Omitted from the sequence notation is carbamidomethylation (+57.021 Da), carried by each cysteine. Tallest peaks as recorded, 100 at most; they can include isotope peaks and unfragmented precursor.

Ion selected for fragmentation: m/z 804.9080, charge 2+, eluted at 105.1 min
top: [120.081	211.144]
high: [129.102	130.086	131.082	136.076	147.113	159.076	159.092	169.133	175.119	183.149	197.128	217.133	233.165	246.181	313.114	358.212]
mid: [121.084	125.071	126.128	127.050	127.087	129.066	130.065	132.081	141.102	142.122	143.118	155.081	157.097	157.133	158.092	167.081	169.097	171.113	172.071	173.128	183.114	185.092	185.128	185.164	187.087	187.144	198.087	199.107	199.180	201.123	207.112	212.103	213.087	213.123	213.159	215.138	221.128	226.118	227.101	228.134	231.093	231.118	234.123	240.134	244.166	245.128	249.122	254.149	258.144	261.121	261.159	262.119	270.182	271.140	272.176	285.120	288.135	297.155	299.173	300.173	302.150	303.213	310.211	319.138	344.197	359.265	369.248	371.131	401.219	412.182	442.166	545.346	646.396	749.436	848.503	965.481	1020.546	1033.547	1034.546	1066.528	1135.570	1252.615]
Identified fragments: 147.113 = y1, 246.181 = y2, 359.265 = y3, 545.346 = y4, 646.396 = y5, 1033.547 = y9, 159.076 = b2, 258.144 = b3, 129.102 = y1-H2O, 130.086 = y1-NH3, 240.134 = b3-H2O, 297.155 = b4-H2O, 412.182 = b5-NH3, 131.082 = a2, 228.134 = int(AVG), 271.140 = int(VGN), 319.138 = int(GNF), 401.219 = int(TWL), 120.081 = F immonium, 159.092 = W immonium, 121.084 = F immonium isotope, 1034.546 = y9 isotope
Rank 1: SAVGNFGSGWTWLVK (prob. 0.99)
Mass error: -5.1 ppm; Share of listed intensity explained: 35%; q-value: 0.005; Specificity: one end was not made by the enzyme

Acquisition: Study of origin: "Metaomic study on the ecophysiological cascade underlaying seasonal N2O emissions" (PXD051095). Experimental condition: organism: wastewater treatment plant microbial community; extract: total protein, tryptic peptides. The digesting enzyme was trypsin. Instrument = Q Exactive Plus; fragmentation = HCD.